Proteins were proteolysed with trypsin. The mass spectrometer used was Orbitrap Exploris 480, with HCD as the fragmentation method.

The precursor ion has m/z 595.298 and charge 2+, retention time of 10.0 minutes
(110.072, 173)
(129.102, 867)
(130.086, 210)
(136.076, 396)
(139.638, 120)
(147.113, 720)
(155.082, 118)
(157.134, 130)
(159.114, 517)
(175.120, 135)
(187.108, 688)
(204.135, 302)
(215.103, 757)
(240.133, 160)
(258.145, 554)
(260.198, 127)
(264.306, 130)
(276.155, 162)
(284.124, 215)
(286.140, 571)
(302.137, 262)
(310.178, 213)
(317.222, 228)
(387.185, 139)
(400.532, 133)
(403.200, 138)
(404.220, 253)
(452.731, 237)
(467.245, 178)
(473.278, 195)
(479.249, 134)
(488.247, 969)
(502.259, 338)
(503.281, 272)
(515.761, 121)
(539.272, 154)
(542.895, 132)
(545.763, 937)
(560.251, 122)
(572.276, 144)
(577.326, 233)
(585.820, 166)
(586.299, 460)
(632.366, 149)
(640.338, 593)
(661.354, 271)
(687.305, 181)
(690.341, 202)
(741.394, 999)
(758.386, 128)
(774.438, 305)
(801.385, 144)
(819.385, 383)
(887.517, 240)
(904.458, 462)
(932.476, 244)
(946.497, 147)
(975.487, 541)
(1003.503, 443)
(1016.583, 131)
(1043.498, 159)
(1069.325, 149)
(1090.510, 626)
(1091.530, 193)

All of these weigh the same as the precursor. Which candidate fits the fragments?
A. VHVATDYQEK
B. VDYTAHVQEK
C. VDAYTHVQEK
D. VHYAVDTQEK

Candidate C, VDAYTHVQEK. Matched ions (b and y): 6 for A, 12 for B, 15 for C and 6 for D.

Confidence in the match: firm
Matched peaks: 110.072 -> Imm-H | 129.102 -> y1-H2O | 130.086 -> y1-NH3 | 136.076 -> Imm-Y | 147.113 -> y1 | 187.108 -> a2 | 215.103 -> b2 | 258.145 -> a3 | 276.155 -> y2 | 286.140 -> b3 | 387.185 -> y3-NH3 | 404.220 -> y3 | 452.731 -> y7 2+ | 479.249 -> y8-H2O 2+ | 488.247 -> y8 2+ | 503.281 -> y4 | 545.763 -> y9 2+ | 586.299 -> parent-H2O 2+ | 640.338 -> y5 | 687.305 -> b6 | 741.394 -> y6 | 904.458 -> y7 | 975.487 -> y8 | 1090.510 -> y9